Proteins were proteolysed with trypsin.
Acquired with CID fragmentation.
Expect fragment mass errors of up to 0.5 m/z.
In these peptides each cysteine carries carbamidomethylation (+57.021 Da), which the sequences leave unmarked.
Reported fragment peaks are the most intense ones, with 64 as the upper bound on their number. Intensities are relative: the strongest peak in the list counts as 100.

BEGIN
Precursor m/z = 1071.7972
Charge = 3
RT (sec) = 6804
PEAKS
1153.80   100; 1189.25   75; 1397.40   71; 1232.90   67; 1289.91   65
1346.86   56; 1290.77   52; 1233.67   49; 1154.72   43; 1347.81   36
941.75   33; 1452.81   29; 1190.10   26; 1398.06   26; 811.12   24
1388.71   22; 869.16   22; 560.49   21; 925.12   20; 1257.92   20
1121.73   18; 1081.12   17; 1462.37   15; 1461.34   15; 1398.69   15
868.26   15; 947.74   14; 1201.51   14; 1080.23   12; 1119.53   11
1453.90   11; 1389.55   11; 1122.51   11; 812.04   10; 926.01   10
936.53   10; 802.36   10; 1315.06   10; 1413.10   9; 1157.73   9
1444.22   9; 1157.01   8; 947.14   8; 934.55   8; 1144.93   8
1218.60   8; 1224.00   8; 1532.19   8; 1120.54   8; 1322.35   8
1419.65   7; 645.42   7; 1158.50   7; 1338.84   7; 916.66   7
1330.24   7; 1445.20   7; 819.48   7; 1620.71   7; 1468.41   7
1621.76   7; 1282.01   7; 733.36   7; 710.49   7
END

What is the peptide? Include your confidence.
YEQTNNSAFYM(ox)IDSDEAVWNTGRDEGGK [99%]

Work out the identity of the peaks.
819.48 y8
1119.53 y10
560.49 y10++
645.42 y12++
1620.71 y15
811.12 y15++
868.26 y16++
925.12 y17++
1080.23 y19++
1153.80 y20++
1189.25 y21++
1232.90 y22++
1289.91 y23++
1346.86 y24++
1397.40 y25++
1461.34 y26++
733.36 b6-NH3
1201.51 b10-NH3 or y11-NH3
1120.54 y10 M+1
1621.76 y15 M+1

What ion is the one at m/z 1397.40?
At m/z 1397.40 the ion is y25++, which denotes the last 25 residues (TNNSAFYMIDSDEAVWNTGRDEGGK), charge 2+.

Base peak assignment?
The peak at m/z 1153.80 comes from y20++, that is, the last 20 residues (FYMIDSDEAVWNTGRDEGGK), charge 2+.

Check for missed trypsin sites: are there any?
1, on the C-terminal side of R23.

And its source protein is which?
Glutamine synthetase (B9G79_16980, A0A1Z3NCI2, Bdellovibrio bacteriovorus), residues 141 to 168.